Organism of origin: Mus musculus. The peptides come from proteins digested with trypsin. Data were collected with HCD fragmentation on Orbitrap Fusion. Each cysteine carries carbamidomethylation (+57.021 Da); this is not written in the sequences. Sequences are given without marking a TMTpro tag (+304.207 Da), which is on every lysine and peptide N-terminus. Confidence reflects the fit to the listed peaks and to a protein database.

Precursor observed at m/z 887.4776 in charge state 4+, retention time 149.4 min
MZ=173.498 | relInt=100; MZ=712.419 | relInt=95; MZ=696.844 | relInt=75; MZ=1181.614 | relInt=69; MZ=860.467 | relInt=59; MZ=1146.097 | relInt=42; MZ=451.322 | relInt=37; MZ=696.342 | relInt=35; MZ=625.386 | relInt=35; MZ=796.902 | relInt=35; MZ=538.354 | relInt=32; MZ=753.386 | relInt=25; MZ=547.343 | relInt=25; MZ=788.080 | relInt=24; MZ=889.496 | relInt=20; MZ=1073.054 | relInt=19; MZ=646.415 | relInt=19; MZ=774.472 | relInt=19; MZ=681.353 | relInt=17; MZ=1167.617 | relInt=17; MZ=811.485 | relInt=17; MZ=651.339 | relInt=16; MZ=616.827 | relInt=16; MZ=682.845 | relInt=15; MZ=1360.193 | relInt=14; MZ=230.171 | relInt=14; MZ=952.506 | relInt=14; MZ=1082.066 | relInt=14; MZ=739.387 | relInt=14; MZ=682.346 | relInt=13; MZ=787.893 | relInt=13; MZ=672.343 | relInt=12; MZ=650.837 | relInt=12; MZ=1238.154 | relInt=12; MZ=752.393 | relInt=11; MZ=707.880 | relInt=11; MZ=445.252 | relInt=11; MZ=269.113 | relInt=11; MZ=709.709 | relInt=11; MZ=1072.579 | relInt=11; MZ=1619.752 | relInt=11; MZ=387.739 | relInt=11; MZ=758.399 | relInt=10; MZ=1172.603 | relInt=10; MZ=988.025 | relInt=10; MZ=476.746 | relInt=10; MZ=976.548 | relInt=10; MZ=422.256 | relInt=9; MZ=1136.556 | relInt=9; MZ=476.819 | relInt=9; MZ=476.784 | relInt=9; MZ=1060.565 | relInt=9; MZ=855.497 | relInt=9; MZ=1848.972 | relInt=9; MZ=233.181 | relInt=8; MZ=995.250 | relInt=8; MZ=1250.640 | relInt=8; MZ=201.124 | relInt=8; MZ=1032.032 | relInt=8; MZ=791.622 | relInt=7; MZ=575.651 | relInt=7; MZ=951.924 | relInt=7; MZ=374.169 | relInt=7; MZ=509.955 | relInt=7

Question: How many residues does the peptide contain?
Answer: Its length is 30 residues.

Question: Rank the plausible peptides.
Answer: IEVQDSSGGTTALRPSASTQALSSSVSSSK (99%)

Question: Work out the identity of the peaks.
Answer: 451.322: y(1); 538.354: y(2); 625.386: y(3); 712.419: y(4); 811.485: y(5); 1072.579: y(8); 547.343: b(2); 646.415: b(3); 774.472: b(4); 889.496: b(5); 860.467: b(14)^2; 952.506: b(16)^2; 988.025: b(17)^2; 1082.066: b(19)^2; 1146.097: b(20)^2; 1181.614: b(21)^2; 1238.154: b(22)^2; 1073.054: b(19)-H2O^2; 1172.603: b(21)-H2O^2; 1360.193: b(25)-NH3^2; 201.124: internal-LS